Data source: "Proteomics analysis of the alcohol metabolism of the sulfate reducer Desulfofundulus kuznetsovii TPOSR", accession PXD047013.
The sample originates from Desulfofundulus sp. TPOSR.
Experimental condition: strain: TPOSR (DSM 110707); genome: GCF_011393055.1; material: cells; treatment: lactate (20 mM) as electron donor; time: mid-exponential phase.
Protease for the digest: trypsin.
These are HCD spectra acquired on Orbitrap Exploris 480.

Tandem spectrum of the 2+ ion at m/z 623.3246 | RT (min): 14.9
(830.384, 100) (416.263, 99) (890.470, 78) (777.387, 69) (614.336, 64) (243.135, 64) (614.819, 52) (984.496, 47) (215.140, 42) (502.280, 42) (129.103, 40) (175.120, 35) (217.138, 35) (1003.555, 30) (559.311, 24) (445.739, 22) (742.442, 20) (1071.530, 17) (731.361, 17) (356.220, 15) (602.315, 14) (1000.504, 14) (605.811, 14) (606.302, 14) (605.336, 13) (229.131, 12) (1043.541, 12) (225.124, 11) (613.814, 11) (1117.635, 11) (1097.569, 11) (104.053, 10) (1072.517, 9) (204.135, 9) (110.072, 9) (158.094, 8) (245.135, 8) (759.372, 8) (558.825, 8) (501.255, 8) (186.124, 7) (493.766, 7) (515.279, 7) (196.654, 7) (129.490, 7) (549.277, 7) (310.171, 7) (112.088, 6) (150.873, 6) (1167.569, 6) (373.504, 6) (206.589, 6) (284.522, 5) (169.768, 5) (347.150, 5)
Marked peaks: imm M (104.053); imm R-NH3 (112.088); y1-NH3 (158.094); y1 (175.120); a2 (217.138); y2-NH3 (229.131); b2 (245.135); y4 (416.263); y10++ (501.255); b5 (515.279); y6 (602.315); p-NH3++ (614.819); y7 (731.361); b8 (830.384); y10-NH3 (984.496); b10 (1000.504); a11 (1043.541); b11 (1071.530); y11-NH3 (1097.569)
Likeliest peptide: MLGGREADGLAR
How sure: 0.99
Lower-ranked matches: none in contention
Modified residues: none
Chemical formula: C50H88N18O17S
Calculated monoisotopic mass: 1244.6296 Da
Bond coverage: 6 of 11
From protein: DNA repair protein RecN (SAMN02745219_02221, A0A1M6I6M8)
Protein positions: 536-547
Observed mass: 1244.635 Da